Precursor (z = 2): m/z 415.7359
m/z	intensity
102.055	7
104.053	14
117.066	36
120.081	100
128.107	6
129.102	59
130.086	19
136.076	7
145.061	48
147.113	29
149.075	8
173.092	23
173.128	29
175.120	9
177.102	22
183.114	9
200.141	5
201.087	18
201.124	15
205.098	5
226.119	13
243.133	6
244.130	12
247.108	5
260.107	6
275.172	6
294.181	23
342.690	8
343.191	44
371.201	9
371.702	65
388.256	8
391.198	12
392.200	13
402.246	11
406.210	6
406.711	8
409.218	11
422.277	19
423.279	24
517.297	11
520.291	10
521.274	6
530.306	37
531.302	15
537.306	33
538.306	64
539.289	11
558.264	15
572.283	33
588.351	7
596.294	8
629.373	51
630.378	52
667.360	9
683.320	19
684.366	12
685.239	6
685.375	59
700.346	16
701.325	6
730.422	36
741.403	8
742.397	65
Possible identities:
- AEIELQK - 0.98
Mods: none; Chemical formula: C36H63N9O13; Monoisotopic mass: 829.4545 Da; Precursor mass error: +3.3 ppm; Matched intensity: 28%; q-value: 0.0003
What each peak is:
y1 147.11
y2 275.17
y3 388.26
y4 517.30
y5 630.38
b2 201.09
b6 684.37
y1-H2O 129.10
y1-NH3 130.09
y6-H2O 741.40
y6-NH3 742.40
y6-NH3²⁺ 371.70
a2 173.09
imm E 102.06
Apparently also in the isolation window: VTVQNLR (2+), giving y1 175.12, b2 201.12, y3 402.25, y4 530.31, y5 629.37, y6 730.42

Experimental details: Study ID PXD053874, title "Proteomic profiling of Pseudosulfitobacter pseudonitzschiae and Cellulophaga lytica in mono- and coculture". The study's record names Cellulophaga lytica and Pseudosulfitobacter pseudonitzschiae. Sample details: material: cells from agar colonies; medium: RMAR agar (1.2% agar). Protease: trypsin. How were the spectra acquired? On Orbitrap Exploris 480, using HCD.